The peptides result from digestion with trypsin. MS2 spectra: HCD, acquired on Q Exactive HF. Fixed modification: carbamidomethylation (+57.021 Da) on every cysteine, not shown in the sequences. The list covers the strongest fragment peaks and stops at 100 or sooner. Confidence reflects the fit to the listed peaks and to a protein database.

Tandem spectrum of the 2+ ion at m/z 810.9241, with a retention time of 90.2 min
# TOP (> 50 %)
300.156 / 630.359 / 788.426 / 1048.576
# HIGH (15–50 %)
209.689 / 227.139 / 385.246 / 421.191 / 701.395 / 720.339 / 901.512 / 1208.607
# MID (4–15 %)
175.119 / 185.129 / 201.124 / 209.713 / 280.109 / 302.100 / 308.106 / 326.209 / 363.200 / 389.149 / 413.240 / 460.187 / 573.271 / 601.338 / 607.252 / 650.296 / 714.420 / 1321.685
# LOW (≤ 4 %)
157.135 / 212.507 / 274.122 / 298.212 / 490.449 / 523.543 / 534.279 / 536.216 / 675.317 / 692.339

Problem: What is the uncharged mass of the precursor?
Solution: In daltons, 1619.834, from (m/z − 1.00728) × 2.

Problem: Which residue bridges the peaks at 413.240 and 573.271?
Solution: A residue mass of 160.031, that of cysteine (C) with carbamidomethylation, matches the observed gap of 160.031.

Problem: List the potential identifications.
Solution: LADICFISAPAVSTR
How sure: confident
Next best: none

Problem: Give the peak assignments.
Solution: a2 157.135, y1 175.119, b2 185.129, int. IS 201.124, int. IC 274.122, int. CF-CO 280.109, b3 300.156, int. CF 308.106, y3 363.200, a4 385.246, int. DIC 389.149, b4 413.240, int. ICF 421.191, int. ADIC 460.187, int. DICF 536.216, b5 573.271, y6 630.359, y7 701.395, b6 720.339, y8 788.426, y9 901.512, y10 1048.576, y11 1208.607, y12 1321.685